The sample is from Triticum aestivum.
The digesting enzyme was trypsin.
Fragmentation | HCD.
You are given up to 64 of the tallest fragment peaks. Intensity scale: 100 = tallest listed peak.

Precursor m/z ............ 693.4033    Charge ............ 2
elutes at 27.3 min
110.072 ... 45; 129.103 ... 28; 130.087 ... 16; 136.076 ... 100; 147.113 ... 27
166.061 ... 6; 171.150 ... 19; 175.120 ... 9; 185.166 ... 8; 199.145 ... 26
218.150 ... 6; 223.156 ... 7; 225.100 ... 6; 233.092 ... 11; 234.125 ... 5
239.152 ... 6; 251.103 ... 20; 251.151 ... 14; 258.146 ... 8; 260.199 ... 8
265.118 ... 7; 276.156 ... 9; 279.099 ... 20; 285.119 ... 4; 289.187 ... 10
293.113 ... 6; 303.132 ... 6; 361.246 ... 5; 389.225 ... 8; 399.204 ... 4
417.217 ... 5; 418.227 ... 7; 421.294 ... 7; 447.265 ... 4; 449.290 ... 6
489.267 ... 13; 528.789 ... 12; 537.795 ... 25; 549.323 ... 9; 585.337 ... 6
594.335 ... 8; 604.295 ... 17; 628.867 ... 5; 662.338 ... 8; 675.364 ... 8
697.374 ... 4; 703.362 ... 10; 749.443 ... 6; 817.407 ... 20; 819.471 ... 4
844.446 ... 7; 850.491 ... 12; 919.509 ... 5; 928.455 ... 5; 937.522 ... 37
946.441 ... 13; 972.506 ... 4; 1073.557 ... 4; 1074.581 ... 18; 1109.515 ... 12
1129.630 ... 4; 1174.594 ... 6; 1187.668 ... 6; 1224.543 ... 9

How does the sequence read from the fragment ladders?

The uncharged mass of the precursor at m/z 693.4033 (2+) is 1384.792 Da.

Take water plus a proton (19.018) as the start and read the y series from the C-terminus:
y1 147.113: +128.095 = K
y2 260.199: +113.086 = L/I
y3 361.246: +101.047 = T
y5 549.323: +188.077 = a gap, perhaps G + M, or S + T
y7 749.443: +200.120 = a gap, perhaps L/I + S, or T + V
y8 850.491: +101.048 = T
y9 937.522: +87.031 = S
y10 1074.581: +137.059 = H
y11 1187.668: +113.087 = L/I
How far from the last y ion to MH+? 198.13 = a mass that would fit V + V

Beginning at a proton (1.007), read the b ions from the N-terminus:
b2 199.145: +198.138 = a mass that would fit V + V
b4 449.290: +250.145 = a gap, perhaps H + L/I

The steps fix [198.138]LHST[200.120][188.077]TLK, where a mass stands for residues that they leave open. Each L may be isoleucine.

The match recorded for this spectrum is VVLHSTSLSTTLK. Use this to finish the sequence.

- VV: calculated 198.137, observed 198.138
- SL: calculated 200.116, observed 200.120
- ST: calculated 188.080, observed 188.077
The peptide's calculated mass is 1384.793 Da.

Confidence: very high, 99%
Peak identities: imm. H at 110.072; y9 at 937.522; y1-18 at 129.103; y1 at 147.113; b2 at 199.145; y10^2+ at 537.795; a2 at 171.150; y10 at 1074.581; y1-17 at 130.087; y10-18^2+ at 528.789; y8 at 850.491; y5 at 549.323; y2 at 260.199; y11^2+ at 594.335; a4 at 421.294; y11 at 1187.668; b4 at 449.290; y7 at 749.443; y11-18^2+ at 585.337; y9-18 at 919.509; y3 at 361.246; b8-18 at 819.471
Likely also present: YDYENVDAEAAK (2+), giving y2 at 218.150; b2 at 279.099; y3 at 289.187; y4 at 418.227; y5 at 489.267; y6 at 604.295; y7 at 703.362; y8 at 817.407; y10 at 1109.515; y11 at 1224.543